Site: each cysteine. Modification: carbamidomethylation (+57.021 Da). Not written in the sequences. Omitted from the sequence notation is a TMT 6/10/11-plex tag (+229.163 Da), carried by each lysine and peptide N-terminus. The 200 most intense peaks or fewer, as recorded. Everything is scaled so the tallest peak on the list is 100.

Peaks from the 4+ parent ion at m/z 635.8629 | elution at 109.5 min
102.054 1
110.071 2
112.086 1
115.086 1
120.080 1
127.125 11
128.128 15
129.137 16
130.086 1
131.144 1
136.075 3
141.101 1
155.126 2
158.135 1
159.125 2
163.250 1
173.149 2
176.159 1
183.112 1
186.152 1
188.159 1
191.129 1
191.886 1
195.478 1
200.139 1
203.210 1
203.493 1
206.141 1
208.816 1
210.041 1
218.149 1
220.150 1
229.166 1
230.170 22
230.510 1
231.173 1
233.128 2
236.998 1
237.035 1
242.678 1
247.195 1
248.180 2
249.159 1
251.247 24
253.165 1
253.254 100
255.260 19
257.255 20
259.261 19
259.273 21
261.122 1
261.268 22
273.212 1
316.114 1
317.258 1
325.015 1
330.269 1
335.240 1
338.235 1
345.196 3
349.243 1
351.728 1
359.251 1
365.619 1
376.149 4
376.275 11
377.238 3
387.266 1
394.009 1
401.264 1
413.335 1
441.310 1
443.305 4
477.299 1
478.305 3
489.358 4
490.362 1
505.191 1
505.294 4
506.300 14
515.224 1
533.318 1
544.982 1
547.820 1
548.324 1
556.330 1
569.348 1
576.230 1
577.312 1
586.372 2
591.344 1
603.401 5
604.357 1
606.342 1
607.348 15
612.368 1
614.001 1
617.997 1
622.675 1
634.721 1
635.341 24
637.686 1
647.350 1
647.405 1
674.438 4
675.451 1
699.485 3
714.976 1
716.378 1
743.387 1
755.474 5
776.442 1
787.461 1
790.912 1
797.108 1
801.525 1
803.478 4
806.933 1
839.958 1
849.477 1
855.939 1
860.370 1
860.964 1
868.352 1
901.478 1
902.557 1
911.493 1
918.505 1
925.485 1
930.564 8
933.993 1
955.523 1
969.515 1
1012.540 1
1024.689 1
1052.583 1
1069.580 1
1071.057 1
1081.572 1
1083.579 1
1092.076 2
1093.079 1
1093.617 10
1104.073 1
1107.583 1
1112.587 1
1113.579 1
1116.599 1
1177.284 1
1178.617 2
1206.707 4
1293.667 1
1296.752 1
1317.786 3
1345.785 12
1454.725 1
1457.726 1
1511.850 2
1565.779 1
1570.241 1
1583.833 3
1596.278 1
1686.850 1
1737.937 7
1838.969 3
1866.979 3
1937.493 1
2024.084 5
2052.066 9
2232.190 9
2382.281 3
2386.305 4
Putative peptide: DKVEYLRPYDEANLK (prob. 99%)
Mods: only the fixed ones
Elemental formula: C107[13C]12H189N24[15N]3O33
Theoretical neutral mass: 2539.4255 Da
Explained intensity: 31%
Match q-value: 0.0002
Protein match: Proteasome subunit beta (MGAL_10B066744, A0A8B6G181)
Measured neutral mass: 2539.422 Da
Order not shown by the fragments: none
Explained peaks: 102.054 (imm E), 112.086 (imm R-NH3), 127.125 (reporter), 128.128 (reporter), 129.137 (reporter), 131.144 (reporter), 136.075 (imm Y), 230.170 (whole tag), 231.173 (whole tag isotope), 316.114 (int DEA), 345.196 (b1), 351.728 (b2++), 359.251 (y1-NH3), 376.149 (int PYD), 376.275 (y1), 401.264 (b3++), 489.358 (y2), 490.362 (y2 isotope), 505.191 (int PYDE), 576.230 (int PYDEA), 586.372 (y3-NH3), 603.401 (y3), 674.438 (y4), 801.525 (b3), 803.478 (y5), 860.964 (b10-NH3++), 901.478 (y6-NH3), 918.505 (y6), 925.485 (b11-NH3++), 930.564 (b4), 933.993 (b11++), 969.515 (b12++), 1081.572 (y7), 1093.617 (b5), 1178.617 (y8), 1206.707 (b6), 1345.785 (b7-NH3), 1737.937 (b10), 1838.969 (y13), 1866.979 (b11), 2024.084 (a13), 2052.066 (b13)

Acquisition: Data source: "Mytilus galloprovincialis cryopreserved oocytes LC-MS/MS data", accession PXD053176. The sample analysed here came from Mytilus galloprovincialis. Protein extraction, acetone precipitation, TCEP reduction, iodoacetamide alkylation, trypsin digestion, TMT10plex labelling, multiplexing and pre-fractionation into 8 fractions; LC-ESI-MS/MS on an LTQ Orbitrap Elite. Sample conditions: material: oocytes; multiplexed conditions: seawater control, DMSO 1.5 M, ethylene glycol 1.5 M, each cryoprotectant with flash freezing or monitored slow freezing; fraction: 5. Proteolysis: trypsin. What were the spectra measured on? LTQ Orbitrap Elite.